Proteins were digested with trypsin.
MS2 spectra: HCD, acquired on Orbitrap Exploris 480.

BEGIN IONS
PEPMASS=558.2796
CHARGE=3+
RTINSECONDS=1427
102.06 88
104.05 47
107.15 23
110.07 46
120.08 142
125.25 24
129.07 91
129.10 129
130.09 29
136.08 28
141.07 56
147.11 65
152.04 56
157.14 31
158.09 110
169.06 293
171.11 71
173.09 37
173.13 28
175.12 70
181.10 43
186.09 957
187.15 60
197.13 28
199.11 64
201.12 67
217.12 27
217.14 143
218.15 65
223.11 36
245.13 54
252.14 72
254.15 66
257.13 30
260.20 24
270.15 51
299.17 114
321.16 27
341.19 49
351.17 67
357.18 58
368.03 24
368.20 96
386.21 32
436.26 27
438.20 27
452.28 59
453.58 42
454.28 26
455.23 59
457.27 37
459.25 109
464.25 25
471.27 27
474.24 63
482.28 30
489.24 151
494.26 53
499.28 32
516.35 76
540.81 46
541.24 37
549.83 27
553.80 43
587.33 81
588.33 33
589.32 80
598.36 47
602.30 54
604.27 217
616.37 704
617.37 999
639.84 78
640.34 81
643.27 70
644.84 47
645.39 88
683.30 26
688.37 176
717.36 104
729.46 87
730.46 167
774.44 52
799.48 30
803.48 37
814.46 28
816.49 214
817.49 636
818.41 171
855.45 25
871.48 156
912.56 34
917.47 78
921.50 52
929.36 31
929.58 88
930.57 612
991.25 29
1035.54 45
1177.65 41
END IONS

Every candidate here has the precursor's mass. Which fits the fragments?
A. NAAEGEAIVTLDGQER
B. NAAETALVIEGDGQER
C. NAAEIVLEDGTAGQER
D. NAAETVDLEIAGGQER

A

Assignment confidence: almost certain
Assigned peaks:
| m/z | ion |
|---|---|
| 102.06 | immonium E |
| 158.09 | a2 |
| 169.06 | b2-NH3 |
| 175.12 | y1 |
| 186.09 | b2 |
| 257.13 | b3 |
| 489.24 | y4 |
| 604.27 | y5 |
| 643.27 | b7 |
| 717.36 | y6 |
| 818.41 | y7 |
| 917.47 | y8 |
Likely also present: GQLSIPTGTLK (2+, m/z 557.83): y1 147.11, y2 260.20, b3 299.17, y6 616.37, y7 729.46, y8 816.49, y9 929.58